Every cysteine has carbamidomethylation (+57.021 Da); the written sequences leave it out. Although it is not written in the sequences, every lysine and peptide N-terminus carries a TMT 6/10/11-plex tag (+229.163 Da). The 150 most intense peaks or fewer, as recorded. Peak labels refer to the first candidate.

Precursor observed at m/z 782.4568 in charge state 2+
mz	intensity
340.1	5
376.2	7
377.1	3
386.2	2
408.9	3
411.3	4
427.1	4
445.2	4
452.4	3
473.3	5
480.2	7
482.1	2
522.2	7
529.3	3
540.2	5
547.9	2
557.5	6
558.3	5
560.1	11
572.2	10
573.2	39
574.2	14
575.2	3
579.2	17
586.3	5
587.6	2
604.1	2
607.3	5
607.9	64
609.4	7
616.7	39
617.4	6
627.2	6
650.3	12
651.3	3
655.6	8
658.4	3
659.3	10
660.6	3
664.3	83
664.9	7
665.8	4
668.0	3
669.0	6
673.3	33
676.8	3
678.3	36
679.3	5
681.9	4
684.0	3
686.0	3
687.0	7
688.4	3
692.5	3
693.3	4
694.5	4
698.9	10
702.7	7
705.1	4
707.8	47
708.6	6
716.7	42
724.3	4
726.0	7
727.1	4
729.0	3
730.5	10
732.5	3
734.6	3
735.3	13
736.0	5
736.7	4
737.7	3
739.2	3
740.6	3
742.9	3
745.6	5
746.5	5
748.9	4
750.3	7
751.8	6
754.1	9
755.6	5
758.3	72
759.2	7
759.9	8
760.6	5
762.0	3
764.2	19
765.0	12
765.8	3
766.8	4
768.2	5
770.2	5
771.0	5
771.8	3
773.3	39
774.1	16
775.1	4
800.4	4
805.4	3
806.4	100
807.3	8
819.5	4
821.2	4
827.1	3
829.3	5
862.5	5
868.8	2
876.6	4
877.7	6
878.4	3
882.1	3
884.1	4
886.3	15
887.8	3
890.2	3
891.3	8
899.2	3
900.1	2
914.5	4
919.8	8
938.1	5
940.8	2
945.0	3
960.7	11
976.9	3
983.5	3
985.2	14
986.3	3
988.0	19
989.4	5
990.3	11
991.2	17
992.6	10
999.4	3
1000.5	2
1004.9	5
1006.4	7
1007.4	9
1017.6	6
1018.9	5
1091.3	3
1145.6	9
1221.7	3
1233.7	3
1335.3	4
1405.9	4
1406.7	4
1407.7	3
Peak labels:
604.1,y6
758.3,y8 +PG
829.3,y9 +A
886.3,y10 +G
480.2,b2 +LH
579.2,b3 +V
678.3,b4 +V
735.3,b5 +G
806.4,b6 +A
1145.6,b10
573.2,b10(2+)
616.7,b11(2+) +S
673.3,b12(2+) +L
716.7,b13(2+) +S
999.4,b9-H2O
650.3,a4
773.3,prec-H2O(2+)
774.1,prec-NH3(2+)
679.3,b4 isotope
759.2,y8 isotope
807.3,b6 isotope
Likeliest peptide: LHVVGAPGGQSLSL
Confidence in the match: near certain
Molecular formula: C67[13C]4H119N18[15N]O20 | Mass error: +0.5 ppm | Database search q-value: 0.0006 | Source protein: Sulfite oxidase, mitochondrial (Suox, Q8R086) | Location: 233-246 | Observed mass: 1562.899 Da | Residues whose order the peaks leave open: L1-H2, P7-G8, G9-Q10

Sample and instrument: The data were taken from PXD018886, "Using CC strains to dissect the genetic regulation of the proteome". Organism: Mus musculus. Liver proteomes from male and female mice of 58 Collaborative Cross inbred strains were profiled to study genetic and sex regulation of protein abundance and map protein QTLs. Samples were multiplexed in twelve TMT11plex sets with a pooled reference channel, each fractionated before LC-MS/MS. Sample details: material: liver; strain: Collaborative Cross inbred strains (mixed); mixed: 10 Collaborative Cross mice of both sexes plus pooled reference channel. Proteins were digested with trypsin. Spectra from Orbitrap Fusion Lumos, fragmentation method CID. Fragment masses are of low resolution, good to about 0.5 m/z.